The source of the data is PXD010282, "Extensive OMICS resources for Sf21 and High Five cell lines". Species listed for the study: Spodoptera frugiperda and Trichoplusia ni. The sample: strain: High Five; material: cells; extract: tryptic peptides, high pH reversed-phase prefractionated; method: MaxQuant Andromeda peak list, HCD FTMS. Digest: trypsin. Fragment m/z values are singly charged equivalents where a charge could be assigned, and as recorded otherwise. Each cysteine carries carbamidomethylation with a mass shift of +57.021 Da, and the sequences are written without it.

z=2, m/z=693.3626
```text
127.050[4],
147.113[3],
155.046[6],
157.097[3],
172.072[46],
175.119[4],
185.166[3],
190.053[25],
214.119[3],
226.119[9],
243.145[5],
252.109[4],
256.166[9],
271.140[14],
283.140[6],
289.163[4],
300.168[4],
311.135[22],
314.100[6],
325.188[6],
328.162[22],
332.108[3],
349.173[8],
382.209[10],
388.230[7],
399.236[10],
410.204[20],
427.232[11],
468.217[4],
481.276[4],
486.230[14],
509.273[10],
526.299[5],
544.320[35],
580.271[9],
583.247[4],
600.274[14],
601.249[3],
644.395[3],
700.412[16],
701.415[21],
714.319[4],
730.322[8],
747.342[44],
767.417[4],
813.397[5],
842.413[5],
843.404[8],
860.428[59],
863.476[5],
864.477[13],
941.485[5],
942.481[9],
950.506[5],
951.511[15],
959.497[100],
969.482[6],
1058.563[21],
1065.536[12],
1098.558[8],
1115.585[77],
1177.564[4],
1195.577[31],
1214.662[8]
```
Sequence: GNVGVVIFNHSDK (prob. 0.99)
PTMs: none; Chemical formula: C61H96N18O19; Precursor mass error: +0.5 ppm; Intensity explained: 67%; Bond coverage: 10 of 12; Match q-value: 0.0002; From protein: Deoxyuridine 5'-triphosphate nucleotidohydrolase (LOC113499695, A0A7E5W6C9); Organism: Trichoplusia ni; Measured neutral mass: 1384.711 Da; Order taken from the database: G1-N2, S11-D12
Marked peaks: [(147.11, "y_1"), (349.17, "y_3"), (486.23, "y_4"), (600.27, "y_5"), (747.34, "y_6"), (860.43, "y_7"), (959.50, "y_8"), (1058.56, "y_9"), (1115.59, "y_10"), (1214.66, "y_11"), (172.07, "b_2"), (271.14, "b_3"), (328.16, "b_4"), (427.23, "b_5"), (526.30, "b_6"), (468.22, "y_4-H2O"), (583.25, "y_5-NH3"), (730.32, "y_6-NH3"), (842.41, "y_7-H2O"), (843.40, "y_7-NH3"), (941.49, "y_8-H2O"), (1098.56, "y_10-NH3"), (155.05, "b_2-NH3"), (311.14, "b_4-NH3"), (410.20, "b_5-NH3"), (509.27, "b_6-NH3"), (243.15, "a_3"), (300.17, "a_4"), (399.24, "a_5"), (157.10, "int VG"), (214.12, "int NV"), (252.11, "int NH"), (256.17, "int VGV")]